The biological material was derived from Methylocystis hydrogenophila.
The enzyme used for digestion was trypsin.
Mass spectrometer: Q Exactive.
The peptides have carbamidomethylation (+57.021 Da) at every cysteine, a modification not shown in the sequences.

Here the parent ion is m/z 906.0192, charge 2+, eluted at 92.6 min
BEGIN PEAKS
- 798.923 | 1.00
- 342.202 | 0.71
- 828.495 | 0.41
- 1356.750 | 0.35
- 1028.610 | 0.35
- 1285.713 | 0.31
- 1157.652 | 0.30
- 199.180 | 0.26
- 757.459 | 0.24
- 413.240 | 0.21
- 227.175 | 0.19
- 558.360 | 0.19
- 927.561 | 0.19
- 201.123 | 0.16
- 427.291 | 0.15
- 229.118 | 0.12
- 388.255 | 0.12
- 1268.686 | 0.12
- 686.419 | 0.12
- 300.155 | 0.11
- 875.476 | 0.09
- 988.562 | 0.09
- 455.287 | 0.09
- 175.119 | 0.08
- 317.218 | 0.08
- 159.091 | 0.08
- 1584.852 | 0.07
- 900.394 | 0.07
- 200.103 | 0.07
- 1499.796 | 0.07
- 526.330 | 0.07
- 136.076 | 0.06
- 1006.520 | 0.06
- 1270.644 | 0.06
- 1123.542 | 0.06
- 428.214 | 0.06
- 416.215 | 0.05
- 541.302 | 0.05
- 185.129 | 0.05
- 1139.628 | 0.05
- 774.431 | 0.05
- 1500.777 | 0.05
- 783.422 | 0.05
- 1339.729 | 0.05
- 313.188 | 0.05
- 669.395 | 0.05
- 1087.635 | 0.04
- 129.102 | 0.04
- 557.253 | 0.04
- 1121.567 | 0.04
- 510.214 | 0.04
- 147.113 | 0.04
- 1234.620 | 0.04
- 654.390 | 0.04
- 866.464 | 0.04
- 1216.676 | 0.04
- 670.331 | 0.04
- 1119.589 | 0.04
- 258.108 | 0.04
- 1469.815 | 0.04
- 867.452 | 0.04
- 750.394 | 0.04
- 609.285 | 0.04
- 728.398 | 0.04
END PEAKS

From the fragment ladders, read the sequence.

A precursor at m/z 906.0192 with charge 2+ means a neutral mass of 1810.024 Da.

Start at 19.018 (water plus a proton) and follow the y series from the C-terminus:
y1 147.113: +128.095 = K
y3 317.218: +170.105 = a gap that could be A + V, or G + L/I
y4 388.255: +71.037 = A
y6 558.360: +170.105 = a gap that could be A + V, or G + L/I
y7 686.419: +128.059 = Q
y8 757.459: +71.040 = A
y9 828.495: +71.036 = A
y10 927.561: +99.066 = V
y11 1028.610: +101.049 = T
y12 1157.652: +129.042 = E
y13 1285.713: +128.061 = Q
y14 1356.750: +71.037 = A
y16 1584.852: +228.102 = a gap that could be D + L/I, or E + V, or M + P, or N + N
MH+ exceeds the last y ion by 226.18, corresponding to perhaps L/I + L/I

b series read N-terminus first; origin at a proton (1.007):
b2 227.175: +226.168 = perhaps L/I + L/I
b3 342.202: +115.027 = D
b4 455.287: +113.085 = L/I
b(n) 783.422: +328.135 = an unassigned stretch

Sequence with mass gaps: [226.168]DLAQETVAAQ[170.105]A[170.105]K. Mass does not tell L from I, so L stands for either.

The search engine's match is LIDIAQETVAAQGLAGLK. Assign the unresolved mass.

226.168 Da is LI, whose residues add up to 226.168.
170.105 Da is GL, whose residues add up to 170.106.
170.105 Da is GL, whose residues add up to 170.106.
Its calculated mass is 1810.020 Da, and the precursor gives 1810.024.

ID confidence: firm
Fragment ions:
b3: 342.202
y9: 828.495
y14: 1356.750
y11: 1028.610
y13: 1285.713
y12: 1157.652
a2: 199.180
y8: 757.459
internal IDIA: 413.240
b2: 227.175
y6: 558.360
y10: 927.561
internal TV: 201.123
a4: 427.291
internal ID: 229.118
y4: 388.255
y13-17: 1268.686
y7: 686.419
internal DIA: 300.155
b4: 455.287
y3: 317.218
y16: 1584.852
internal AQ: 200.103
internal DIAQ: 428.214
internal IA: 185.129
b7: 783.422
y14-17: 1339.729
internal IAQ: 313.188
y7-17: 669.395
y1-18: 129.102
y1: 147.113
b8-18: 866.464
internal QE: 258.108
b8-17: 867.452